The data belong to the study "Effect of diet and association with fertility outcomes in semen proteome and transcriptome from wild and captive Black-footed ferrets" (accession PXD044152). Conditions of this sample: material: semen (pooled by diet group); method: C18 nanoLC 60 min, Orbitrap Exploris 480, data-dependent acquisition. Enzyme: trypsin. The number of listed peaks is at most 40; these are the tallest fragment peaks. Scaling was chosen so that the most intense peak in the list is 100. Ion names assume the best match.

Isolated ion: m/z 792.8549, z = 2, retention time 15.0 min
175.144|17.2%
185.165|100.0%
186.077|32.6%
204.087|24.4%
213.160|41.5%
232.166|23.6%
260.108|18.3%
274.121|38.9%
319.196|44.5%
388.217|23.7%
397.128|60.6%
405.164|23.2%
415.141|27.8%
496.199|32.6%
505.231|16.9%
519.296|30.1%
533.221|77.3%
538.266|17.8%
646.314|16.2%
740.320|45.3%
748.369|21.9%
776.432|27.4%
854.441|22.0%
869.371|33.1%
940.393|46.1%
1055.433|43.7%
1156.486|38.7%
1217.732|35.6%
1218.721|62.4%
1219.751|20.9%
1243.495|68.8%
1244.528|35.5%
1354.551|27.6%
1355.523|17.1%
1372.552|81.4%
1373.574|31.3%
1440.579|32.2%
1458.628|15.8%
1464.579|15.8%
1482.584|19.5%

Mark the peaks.
185.165 a2; 213.160 b2; 538.266 y4; 740.320 y6; 869.371 y7; 940.393 y8; 1055.433 y9; 1156.486 y10; 1243.495 y11; 1354.551 y12-H2O; 1355.523 y12-NH3; 1372.552 y12

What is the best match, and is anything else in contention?
VIESTDAESDEFSR
Confidence in the match: 99%